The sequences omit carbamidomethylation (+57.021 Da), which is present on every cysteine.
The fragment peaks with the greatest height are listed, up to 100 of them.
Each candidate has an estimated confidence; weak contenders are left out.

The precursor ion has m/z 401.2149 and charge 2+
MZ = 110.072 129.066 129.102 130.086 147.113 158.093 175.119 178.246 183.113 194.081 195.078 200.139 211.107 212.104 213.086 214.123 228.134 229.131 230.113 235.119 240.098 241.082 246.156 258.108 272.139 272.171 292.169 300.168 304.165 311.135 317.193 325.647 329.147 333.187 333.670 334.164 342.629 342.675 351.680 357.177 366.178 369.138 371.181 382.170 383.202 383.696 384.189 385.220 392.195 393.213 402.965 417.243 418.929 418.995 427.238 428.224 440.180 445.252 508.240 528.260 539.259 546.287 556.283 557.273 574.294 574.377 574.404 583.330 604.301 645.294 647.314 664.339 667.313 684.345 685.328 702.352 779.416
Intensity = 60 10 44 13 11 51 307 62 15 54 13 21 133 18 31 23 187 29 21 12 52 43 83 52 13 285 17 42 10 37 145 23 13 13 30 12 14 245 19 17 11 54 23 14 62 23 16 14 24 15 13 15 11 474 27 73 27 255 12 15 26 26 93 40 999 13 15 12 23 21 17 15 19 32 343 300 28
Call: VQEQAAR
How sure: 99%
Modifications: none
Monoisotopic mass: 800.4141 Da
Share of listed intensity explained: 64%
Bond coverage: 6 of 6
Precursor neutral mass: 800.415 Da
Assigned peaks: y1 175.12, y2 246.16, y3 317.19, y4 445.25, y5 574.29, y6 702.35, y6++ 351.68, b2 228.13, b3 357.18, y1-NH3 158.09, y2-NH3 229.13, y3-NH3 300.17, y4-H2O 427.24, y4-NH3 428.22, y5-NH3 557.27, y6-H2O 684.35, y6-NH3 685.33, y6-H2O++ 342.68, b2-NH3 211.11, a2 200.14, int. QE-CO 230.11, int. QE-H2O 240.10, int. QE 258.11, int. EQA-H2O 311.14, int. EQA 329.15

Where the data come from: The material is from Moorella thermoacetica ATCC 39073. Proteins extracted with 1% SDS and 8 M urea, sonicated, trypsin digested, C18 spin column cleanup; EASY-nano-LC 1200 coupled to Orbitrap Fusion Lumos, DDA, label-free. Digested with trypsin. Acquired on Orbitrap Fusion Lumos with HCD.